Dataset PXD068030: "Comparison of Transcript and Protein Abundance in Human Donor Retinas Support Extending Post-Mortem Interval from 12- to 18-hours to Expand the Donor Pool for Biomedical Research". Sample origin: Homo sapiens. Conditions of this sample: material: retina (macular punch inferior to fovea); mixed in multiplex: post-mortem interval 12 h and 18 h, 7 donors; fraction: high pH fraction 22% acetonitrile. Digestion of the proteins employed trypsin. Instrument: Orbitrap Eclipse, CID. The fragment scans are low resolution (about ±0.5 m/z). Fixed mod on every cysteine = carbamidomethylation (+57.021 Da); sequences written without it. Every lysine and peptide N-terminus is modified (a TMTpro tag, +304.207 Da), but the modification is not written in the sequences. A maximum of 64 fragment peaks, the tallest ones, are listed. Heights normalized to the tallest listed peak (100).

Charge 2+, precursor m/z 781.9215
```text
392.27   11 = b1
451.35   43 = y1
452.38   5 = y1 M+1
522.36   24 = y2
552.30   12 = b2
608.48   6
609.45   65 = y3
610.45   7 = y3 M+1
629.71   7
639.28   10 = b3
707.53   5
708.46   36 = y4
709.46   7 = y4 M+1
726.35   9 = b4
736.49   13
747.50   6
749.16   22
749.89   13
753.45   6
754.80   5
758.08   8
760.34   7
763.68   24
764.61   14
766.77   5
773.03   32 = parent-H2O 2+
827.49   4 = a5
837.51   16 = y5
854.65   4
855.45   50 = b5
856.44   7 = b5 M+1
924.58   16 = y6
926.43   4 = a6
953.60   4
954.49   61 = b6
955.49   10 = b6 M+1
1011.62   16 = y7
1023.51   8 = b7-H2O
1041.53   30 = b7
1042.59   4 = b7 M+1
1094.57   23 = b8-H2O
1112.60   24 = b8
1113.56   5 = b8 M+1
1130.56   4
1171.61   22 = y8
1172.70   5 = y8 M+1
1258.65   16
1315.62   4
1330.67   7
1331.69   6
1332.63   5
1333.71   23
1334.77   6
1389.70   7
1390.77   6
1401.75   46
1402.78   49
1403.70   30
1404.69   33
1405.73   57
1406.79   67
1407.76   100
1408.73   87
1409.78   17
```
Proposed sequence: SCSSEVSAK 99%
Mods: only the fixed ones; Molecular formula: C52[13C]14H113N13[15N]4O23S; Mass error: +1.1 ppm; From protein: Tripeptidyl-peptidase 2 (TPP2, P29144); Residues: 679-687; Observed mass: 1561.828 Da; Peptide ends: one end was not made by the enzyme